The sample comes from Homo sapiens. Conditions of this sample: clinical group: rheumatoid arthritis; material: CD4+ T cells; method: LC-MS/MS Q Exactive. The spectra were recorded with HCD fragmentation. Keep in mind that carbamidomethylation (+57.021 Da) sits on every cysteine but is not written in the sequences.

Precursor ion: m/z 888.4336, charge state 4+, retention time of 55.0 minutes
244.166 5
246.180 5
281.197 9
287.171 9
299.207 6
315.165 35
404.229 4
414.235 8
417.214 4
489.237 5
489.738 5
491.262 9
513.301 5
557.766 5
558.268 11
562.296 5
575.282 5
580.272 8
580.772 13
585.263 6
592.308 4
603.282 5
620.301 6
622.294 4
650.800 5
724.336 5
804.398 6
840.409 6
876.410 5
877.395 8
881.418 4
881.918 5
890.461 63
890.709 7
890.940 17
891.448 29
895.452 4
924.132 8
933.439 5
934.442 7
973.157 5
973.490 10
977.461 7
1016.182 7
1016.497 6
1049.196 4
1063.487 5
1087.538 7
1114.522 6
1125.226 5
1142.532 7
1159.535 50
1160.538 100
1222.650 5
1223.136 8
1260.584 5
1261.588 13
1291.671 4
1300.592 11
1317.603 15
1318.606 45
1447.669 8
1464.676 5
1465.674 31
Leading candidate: FDEPTEQPVRKNKMASNIFGTPEENQASWAK at M+1, 0.85
Modifications: none
Monoisotopic mass: 3548.6994 Da
Share of listed intensity explained: 49%
Protein match: Jupiter microtubule associated homolog 1 (JPT1, Q9UK76)
Organism: Homo sapiens
Peak assignments:
| m/z | ion |
|---|---|
| 1160.538 | y10+ isotope |
| 1159.535 | y10+ |
| 1318.606 | y12+ isotope |
| 315.165 | internal SNI |
| 1465.674 | y13+ isotope |
| 1317.603 | y12+ |
| 580.772 | y10++ isotope |
| 1261.588 | y11+ isotope |
| 491.262 | y4+ |
| 580.272 | y10++ |
| 934.442 | y8+ isotope |
| 620.301 | b16+++ |
| 804.398 | y7+ |
| 562.296 | y5+ |
| 1260.584 | y11+ |
| 933.439 | y8+ |
| 1464.676 | y13+ |
| 404.229 | y3+ |